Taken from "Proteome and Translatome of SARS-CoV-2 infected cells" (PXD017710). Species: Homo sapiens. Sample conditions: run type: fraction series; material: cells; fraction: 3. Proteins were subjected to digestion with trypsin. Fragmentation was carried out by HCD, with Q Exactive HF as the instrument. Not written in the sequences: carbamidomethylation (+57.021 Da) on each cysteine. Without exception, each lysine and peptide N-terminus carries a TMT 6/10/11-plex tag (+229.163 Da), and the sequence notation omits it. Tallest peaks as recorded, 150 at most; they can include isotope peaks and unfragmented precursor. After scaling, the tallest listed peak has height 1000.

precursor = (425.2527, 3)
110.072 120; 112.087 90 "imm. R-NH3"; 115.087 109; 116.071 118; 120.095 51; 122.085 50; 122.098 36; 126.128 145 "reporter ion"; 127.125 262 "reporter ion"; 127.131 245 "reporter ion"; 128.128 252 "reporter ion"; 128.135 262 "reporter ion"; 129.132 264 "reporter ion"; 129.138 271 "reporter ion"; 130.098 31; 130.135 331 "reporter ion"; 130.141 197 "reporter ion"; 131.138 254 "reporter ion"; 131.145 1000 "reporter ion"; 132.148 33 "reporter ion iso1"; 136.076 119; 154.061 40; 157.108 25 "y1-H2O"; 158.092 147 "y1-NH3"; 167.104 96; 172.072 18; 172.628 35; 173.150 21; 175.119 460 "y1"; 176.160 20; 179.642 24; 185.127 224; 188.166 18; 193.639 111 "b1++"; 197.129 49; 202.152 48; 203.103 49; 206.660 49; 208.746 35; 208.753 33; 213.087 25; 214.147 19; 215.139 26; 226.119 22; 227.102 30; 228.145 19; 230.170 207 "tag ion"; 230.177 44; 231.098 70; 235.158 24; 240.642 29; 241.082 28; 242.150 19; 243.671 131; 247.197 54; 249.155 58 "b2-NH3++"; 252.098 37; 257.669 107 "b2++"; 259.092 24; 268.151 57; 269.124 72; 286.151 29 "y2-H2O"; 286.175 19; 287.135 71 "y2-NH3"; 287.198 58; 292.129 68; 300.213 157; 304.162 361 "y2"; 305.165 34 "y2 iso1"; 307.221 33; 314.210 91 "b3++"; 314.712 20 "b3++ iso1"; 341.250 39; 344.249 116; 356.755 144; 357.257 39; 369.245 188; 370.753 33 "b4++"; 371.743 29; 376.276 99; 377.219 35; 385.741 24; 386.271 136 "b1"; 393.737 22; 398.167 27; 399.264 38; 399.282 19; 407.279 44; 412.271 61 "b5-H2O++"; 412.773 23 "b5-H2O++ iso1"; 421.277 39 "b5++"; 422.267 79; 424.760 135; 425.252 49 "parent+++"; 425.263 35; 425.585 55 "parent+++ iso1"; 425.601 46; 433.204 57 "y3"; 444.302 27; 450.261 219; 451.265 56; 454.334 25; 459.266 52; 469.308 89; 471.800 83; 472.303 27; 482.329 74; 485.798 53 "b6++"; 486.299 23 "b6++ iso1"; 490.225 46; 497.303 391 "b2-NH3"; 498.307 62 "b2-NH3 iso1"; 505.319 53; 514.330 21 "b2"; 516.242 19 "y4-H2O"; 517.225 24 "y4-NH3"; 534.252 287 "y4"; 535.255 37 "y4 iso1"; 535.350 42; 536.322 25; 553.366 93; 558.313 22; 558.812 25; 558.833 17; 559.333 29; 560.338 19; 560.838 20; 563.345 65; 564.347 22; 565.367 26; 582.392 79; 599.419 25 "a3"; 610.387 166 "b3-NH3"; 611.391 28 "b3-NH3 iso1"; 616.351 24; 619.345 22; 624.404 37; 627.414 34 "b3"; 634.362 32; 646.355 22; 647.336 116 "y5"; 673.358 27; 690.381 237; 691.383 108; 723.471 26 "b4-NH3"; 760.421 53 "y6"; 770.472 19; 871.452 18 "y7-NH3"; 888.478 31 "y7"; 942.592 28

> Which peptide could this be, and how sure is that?
RQLITEER
Confidence: 99%

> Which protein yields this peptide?
Dipeptidyl peptidase 4 (DPP4, P27487), residues 140 to 147.

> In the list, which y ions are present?
y1, y2, y3, y4, y5, y6 and y7.

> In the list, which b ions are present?
b1, b2, b3, b4, b5 and b6.

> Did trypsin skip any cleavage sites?
1, namely after R1.